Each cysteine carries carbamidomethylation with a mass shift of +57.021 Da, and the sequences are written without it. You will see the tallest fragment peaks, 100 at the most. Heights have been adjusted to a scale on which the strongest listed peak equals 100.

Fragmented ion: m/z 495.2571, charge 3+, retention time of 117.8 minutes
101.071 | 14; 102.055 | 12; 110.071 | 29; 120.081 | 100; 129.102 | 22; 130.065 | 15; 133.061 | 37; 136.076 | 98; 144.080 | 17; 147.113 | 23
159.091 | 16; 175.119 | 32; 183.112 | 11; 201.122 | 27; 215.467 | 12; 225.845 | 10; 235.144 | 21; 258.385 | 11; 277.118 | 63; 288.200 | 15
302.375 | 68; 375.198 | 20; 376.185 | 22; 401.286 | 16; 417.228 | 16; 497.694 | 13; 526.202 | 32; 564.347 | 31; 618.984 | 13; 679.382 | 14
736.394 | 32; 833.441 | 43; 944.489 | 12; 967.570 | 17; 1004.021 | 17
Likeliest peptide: FEVFQPGDYIIR
P(correct): 99%
PTMs: none
Mass error: -0.8 ppm
Backbone bonds with an ion: 9 of 11
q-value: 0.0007
Labelled peaks: 175.119 y1, 288.200 y2, 401.286 y3, 564.347 y4, 679.382 y5, 736.394 y6, 833.441 y7, 417.228 y7^2+, 277.118 b2, 376.185 b3, 944.489 y8-17, 375.198 int(VFQ), 101.071 imm Q, 102.055 imm E, 120.081 imm F, 136.076 imm Y

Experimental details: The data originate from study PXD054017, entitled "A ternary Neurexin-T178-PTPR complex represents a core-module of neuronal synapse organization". Species listed for the study: Mus musculus and Rattus norvegicus. Protein digestion was performed with trypsin. Fragmentation method: HCD.